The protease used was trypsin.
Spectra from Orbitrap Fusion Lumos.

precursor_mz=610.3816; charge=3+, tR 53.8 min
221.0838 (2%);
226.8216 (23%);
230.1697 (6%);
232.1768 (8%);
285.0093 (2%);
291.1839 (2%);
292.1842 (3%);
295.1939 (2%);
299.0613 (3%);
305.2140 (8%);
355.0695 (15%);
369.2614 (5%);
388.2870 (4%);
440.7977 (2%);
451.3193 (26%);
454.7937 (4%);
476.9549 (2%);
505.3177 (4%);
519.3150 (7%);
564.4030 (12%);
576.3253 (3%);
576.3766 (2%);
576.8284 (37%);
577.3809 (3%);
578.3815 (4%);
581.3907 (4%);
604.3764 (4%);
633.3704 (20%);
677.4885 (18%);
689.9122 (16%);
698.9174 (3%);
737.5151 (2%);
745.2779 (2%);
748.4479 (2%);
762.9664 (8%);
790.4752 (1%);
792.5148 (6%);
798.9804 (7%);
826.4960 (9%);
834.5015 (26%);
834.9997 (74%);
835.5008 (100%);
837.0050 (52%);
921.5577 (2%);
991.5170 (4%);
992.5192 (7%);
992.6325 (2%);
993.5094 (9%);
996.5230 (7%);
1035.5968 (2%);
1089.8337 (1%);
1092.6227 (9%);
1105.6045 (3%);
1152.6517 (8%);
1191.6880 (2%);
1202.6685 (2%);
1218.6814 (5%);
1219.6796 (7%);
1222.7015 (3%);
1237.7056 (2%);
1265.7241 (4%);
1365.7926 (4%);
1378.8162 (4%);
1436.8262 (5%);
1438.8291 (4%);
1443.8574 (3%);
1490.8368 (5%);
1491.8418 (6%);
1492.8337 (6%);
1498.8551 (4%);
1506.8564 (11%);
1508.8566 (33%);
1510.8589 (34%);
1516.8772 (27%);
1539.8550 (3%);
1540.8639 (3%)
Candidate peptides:
1. [+304.2071]-K[+304.2071]GNEDLLK[+304.2071] (99%)
Error: -0.6 ppm; Matched intensity: 25%; Cleavages seen: 7 of 7; Neutral mass: 1828.123 Da; Stretches of unproven order: none
Assigned peaks: 305.2140: cleaved tag | 369.2614: b1++ | 451.3193: y1+ | 454.7937: b3++ | 519.3150: b4++ | 564.4030: y2+ | 576.8284: b5++ | 604.3764: parent-H2O+++ | 633.3704: b6++ | 677.4885: y3+ | 689.9122: b7++ | 737.5151: b1+ | 792.5148: y4+ | 921.5577: y5+ | 1035.5968: y6+ | 1092.6227: y7+ | 1152.6517: b5+ | 1265.7241: b6+ | 1378.8162: b7+